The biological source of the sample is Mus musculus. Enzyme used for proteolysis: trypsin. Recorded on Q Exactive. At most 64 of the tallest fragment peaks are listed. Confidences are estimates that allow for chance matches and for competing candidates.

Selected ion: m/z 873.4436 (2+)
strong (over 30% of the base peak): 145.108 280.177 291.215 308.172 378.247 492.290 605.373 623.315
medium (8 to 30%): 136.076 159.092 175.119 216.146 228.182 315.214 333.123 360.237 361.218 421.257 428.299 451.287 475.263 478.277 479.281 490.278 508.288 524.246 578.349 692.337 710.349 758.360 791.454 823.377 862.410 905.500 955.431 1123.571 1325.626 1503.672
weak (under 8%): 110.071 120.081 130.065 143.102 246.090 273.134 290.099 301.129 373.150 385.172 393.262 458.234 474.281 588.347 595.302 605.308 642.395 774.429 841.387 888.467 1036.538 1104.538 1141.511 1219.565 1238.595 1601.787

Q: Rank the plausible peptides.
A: (itraq4)-YISDSMNWLNSK(itraq4)
Reliability: very high

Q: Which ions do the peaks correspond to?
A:
| m/z | ion |
|---|---|
| 136.076 | immonium Y |
| 145.108 | whole tag |
| 159.092 | immonium W |
| 246.090 | internal MN |
| 273.134 | internal NW-CO |
| 280.177 | a_1 |
| 290.099 | internal SDS |
| 291.215 | y_1 |
| 301.129 | internal NW |
| 308.172 | b_1 |
| 333.123 | internal SMN |
| 360.237 | y_2-H2O |
| 361.218 | y_2-NH3 |
| 378.247 | y_2 |
| 393.262 | a_2 |
| 421.257 | b_2 |
| 474.281 | y_3-H2O |
| 475.263 | y_3-NH3 |
| 490.278 | b_3-H2O |
| 492.290 | y_3 |
| 508.288 | b_3 |
| 588.347 | y_4-NH3 |
| 605.308 | b_4-H2O |
| 605.373 | y_4 |
| 623.315 | b_4 |
| 692.337 | b_5-H2O |
| 710.349 | b_5 |
| 774.429 | y_5-NH3 |
| 791.454 | y_5 |
| 823.377 | b_6-H2O |
| 841.387 | b_6 |
| 888.467 | y_6-NH3 |
| 905.500 | y_6 |
| 955.431 | b_7 |
| 1036.538 | y_7 |
| 1123.571 | y_8 |
| 1141.511 | b_8 |
| 1238.595 | y_9 |
| 1325.626 | y_10 |